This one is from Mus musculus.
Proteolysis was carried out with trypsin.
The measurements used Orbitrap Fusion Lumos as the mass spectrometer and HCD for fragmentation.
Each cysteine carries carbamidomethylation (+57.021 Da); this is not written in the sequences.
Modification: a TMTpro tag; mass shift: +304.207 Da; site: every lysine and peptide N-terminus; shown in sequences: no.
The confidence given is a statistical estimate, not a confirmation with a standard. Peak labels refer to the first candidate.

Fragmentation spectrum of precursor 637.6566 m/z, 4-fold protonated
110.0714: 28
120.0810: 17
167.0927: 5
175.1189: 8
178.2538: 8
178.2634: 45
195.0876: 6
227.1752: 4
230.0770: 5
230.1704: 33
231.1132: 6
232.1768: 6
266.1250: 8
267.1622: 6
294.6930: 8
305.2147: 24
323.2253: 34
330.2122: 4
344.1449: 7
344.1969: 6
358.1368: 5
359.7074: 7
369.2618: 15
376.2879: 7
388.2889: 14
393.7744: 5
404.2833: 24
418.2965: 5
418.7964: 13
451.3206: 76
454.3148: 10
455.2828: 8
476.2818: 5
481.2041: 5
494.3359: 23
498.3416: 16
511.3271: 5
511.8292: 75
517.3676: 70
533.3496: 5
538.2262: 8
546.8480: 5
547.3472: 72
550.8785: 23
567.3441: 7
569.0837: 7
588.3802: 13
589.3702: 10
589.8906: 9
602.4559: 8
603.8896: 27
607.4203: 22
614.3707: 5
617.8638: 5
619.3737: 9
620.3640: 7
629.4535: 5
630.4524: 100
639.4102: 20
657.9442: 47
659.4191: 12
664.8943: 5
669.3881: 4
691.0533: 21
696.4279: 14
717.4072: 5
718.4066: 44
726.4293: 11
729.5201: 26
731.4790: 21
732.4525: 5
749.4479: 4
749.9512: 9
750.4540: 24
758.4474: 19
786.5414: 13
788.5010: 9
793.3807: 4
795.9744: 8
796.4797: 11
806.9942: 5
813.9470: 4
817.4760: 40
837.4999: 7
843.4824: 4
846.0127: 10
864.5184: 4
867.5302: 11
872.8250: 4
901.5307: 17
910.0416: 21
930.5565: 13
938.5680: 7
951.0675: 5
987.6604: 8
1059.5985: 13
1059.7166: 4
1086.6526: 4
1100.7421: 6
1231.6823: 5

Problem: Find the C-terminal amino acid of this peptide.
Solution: Arginine, i.e. R.

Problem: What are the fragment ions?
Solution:
- 175.1189: y1
- 498.3416: y4
- 987.6604: y6
- 494.3359: y6(2+)
- 1100.7421: y7
- 550.8785: y7(2+)
- 607.4203: y8(2+)
- 657.9442: y9(2+)
- 731.4790: y10(2+)
- 788.5010: y11(2+)
- 846.0127: y12(2+)
- 910.0416: y14(2+)
- 404.2833: b1
- 517.3676: b2
- 630.4524: b3
- 729.5201: b4
- 786.5414: b5
- 1086.6526: b8
- 837.4999: y12-NH3(2+)
- 901.5307: y14-NH3(2+)
- 951.0675: y15-NH3(2+)
- 376.2879: a1
- 602.4559: a3
- 358.1368: int. GADN
- 120.0810: F immonium
- 305.2147: intact tag

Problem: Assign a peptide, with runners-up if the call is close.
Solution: VLLVGADNFTLLGKPLLR [secure]

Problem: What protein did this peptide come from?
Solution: Large ribosomal subunit protein bL21m (Mrpl21, Q9D1N9), residues 137 to 154.

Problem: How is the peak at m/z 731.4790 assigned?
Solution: You are looking at y10(2+) at m/z 731.4790, which corresponds to the last 10 residues (FTLLGKPLLR), charge 2+.

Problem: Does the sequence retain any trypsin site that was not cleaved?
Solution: It has none.

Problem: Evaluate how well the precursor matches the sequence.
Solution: Against the calculated m/z of 637.6525, the error is +6.4 ppm.